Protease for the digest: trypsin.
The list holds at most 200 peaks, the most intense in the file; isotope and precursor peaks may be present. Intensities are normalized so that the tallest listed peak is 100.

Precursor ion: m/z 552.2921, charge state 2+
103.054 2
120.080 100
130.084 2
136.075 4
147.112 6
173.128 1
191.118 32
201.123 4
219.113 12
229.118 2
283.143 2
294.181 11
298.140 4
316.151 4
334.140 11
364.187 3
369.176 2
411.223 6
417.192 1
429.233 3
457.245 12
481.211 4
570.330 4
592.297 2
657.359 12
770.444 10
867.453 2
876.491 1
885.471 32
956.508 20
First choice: FADLSLYFK (very strong, 99%)
Mods: none; Elemental formula: C55H78N10O14; Monoisotopic mass: 1102.5699 Da; Intensity explained: 93%
What each peak is: 147.11 -> y1+; 294.18 -> y2+; 457.25 -> y3+; 570.33 -> y4+; 657.36 -> y5+; 770.44 -> y6+; 885.47 -> y7+; 956.51 -> y8+; 219.11 -> b2+; 334.14 -> b3+; 867.45 -> y7-H2O+; 191.12 -> a2+; 173.13 -> int. LS-CO; 201.12 -> int. LS; 229.12 -> int. DL; 298.14 -> int. DLS-H2O; 316.15 -> int. DLS; 364.19 -> int. SLY; 429.23 -> int. DLSL; 120.08 -> immonium F; 136.08 -> immonium Y